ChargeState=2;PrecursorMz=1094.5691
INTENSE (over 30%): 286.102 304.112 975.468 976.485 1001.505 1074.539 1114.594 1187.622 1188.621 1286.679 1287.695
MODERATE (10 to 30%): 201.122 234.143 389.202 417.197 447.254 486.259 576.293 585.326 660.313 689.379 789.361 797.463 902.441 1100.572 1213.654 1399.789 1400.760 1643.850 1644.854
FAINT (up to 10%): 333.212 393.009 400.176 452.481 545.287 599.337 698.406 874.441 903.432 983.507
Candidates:
1. STDIKDEIVLVGNDIENVSK - firm, 99%
Mods: none | Chemical formula: C93H158N24O36 | Mass error: -1.6 ppm | Explained intensity: 79% | Backbone bonds with an ion: 14 of 19 | Observed mass: 2187.124 Da | Order taken from the database: S1-D3, G12-D14, S19-K20
Peak annotations:
y2	234.143
y3	333.212
y4	447.254
y5	576.293
y6	689.379
y9	975.468
y10	1074.539
y11	1187.622
y12	1286.679
y13	1399.789
y15	1643.850
b3	304.112
b4	417.197
b5	545.287
b6	660.313
b7	789.361
b8	902.441
b9	1001.505
b10	1114.594
b11	1213.654
b3-H2O	286.102
b9-H2O	983.507
a4	389.202
a8	874.441
y11 13C	1188.621
y15 13C	1644.854

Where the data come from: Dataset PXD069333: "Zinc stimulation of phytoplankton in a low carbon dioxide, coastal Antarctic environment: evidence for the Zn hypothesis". Digestion protease: trypsin. Spectra were acquired on Orbitrap Fusion.